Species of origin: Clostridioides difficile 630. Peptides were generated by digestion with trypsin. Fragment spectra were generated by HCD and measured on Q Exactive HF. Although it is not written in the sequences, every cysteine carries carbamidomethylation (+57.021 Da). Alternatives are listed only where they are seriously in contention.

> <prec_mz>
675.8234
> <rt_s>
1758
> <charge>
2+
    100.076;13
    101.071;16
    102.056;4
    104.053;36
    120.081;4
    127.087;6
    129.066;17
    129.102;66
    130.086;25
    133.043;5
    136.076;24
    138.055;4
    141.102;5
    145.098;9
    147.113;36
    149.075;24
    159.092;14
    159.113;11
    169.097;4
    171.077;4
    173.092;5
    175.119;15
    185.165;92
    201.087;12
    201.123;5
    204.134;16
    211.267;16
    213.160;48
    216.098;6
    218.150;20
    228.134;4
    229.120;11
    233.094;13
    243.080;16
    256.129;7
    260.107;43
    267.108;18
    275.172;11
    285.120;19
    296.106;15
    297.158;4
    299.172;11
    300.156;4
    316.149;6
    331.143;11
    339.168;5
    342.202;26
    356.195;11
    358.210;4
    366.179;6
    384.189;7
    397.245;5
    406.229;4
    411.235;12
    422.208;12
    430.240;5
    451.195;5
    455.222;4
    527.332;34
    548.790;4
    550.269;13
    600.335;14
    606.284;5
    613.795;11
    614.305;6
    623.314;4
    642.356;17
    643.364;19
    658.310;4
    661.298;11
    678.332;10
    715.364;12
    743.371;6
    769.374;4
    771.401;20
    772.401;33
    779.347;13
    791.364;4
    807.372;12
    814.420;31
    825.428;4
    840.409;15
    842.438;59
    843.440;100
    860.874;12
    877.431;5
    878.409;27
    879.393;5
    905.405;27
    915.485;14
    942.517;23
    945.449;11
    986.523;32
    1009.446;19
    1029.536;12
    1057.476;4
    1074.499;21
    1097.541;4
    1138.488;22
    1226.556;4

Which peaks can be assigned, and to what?
147.113 = y1 +K, 204.134 = y2 +G, 275.172 = y3 +A, 422.208 = y4 +M[Oxidation], 550.269 = y5 +Q, 678.332 = y6 +Q, 807.372 = y7 +E, 878.409 = y8 +A, 1009.446 = y9 +M, 1138.488 = y10 +E, 213.160 = b2 +LV, 342.202 = b3 +E, 129.102 = y1-18, 130.086 = y1-17, 358.210 = y4-64, 661.298 = y6-17, 743.371 = y7-64, 945.449 = y9-64, 185.165 = a2, 101.071 = imm Q, 102.056 = imm E, 104.053 = imm M

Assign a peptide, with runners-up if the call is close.
LVEMAEQQM[Oxidation]AGK
Est. probability: 0.99

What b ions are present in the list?
b2 and b3.

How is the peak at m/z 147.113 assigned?
It is y1 at m/z 147.113: the last residue (K), charge 1+.

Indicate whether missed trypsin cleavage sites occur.
Missed sites: 0.